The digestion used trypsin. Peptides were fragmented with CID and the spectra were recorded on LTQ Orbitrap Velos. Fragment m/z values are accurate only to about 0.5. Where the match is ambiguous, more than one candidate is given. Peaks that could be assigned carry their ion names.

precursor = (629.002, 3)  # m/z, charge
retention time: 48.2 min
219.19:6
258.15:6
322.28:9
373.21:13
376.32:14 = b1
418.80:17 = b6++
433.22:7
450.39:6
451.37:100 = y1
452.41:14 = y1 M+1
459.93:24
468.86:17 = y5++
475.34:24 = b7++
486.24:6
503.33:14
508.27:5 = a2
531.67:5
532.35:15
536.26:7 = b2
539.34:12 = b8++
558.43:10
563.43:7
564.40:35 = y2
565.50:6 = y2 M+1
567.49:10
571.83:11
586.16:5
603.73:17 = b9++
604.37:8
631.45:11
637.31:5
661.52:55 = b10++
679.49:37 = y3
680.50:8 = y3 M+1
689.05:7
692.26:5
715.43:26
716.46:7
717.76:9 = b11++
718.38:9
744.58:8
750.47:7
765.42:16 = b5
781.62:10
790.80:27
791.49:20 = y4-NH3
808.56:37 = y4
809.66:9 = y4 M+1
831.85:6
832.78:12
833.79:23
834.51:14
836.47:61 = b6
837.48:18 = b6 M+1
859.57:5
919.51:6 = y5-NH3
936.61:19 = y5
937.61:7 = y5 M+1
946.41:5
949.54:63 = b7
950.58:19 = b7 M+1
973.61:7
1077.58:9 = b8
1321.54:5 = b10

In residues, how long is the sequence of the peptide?
It has 12 residues.

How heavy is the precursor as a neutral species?
1883.984 Da = 3 × (m/z − 1.00728).

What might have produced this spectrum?
(itraq8)-AC(cam)GGDAIQEDLK(itraq8)
Confidence: 99%

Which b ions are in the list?
b1, b2, b5, b6, b7, b8, b9, b10 and b11.

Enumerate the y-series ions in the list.
y1, y2, y3, y4 and y5.

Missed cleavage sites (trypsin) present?
Missed sites: 0.